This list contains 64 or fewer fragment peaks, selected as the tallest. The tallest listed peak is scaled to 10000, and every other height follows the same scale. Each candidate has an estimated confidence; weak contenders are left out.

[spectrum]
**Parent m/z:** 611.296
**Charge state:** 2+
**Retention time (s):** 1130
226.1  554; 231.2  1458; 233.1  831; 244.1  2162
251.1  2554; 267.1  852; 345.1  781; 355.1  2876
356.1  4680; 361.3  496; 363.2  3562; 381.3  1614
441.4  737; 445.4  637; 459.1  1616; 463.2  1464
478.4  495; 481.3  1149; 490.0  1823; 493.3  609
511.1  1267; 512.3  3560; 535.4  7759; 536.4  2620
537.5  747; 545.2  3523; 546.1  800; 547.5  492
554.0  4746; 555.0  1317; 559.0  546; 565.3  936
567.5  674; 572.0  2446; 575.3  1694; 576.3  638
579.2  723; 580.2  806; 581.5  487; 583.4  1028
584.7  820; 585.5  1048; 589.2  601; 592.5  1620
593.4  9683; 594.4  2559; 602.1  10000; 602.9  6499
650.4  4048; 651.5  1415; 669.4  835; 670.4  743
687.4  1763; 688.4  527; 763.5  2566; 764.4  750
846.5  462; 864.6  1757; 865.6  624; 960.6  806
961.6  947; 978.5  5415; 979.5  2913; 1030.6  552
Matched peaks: 381.3 [y3]; 478.4 [y4]; 535.4 [y5]; 650.4 [y6]; 763.5 [y7]; 864.6 [y8]; 554.0 [y10^2+]; 244.1 [b2]; 459.1 [b4]; 687.4 [b6]; 363.2 [y3-18]; 846.5 [y8-18]; 226.1 [b2-18]; 669.4 [b6-18]; 490.0 [y9^2+ or b9^2+]; 960.6 [y9-18 or b9-18]; 978.5 [y9 or b9]; 602.1 [precursor-18^2+]; 536.4 [y5 iso1]; 651.5 [y6 iso1]; 688.4 [b6 iso1]; 764.4 [y7 iso1]; 865.6 [y8 iso1]
Call: DQNTLDGPHPK
P(correct): 0.99
Formula: C51H80N16O19; Theoretical neutral mass: 1220.5786 Da; Matched intensity: 46%; Bonds covered: 8 of 10; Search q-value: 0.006; Source protein: Glyceraldehyde-3-phosphate dehydrogenase (gapA, Q181T9); Protein positions: 183-193; Measured neutral mass: 1220.577 Da; Peptide ends: one end was not made by the enzyme

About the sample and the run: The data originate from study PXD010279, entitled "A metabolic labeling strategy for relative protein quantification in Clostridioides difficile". organism=Clostridioides difficile 630. Conditions of this sample: strain: 630Δerm; material: cells; extract: cytosolic protein fraction; medium: brain heart infusion (BHI) complex medium; time: late exponential phase; internal standard: 15N-labelled cells grown on 15N-CDCM. Enzymatic digestion was performed using trypsin. Instrument: LTQ Orbitrap Velos; fragmentation: CID. Low-resolution MS/MS; allow 0.5 m/z on fragment masses.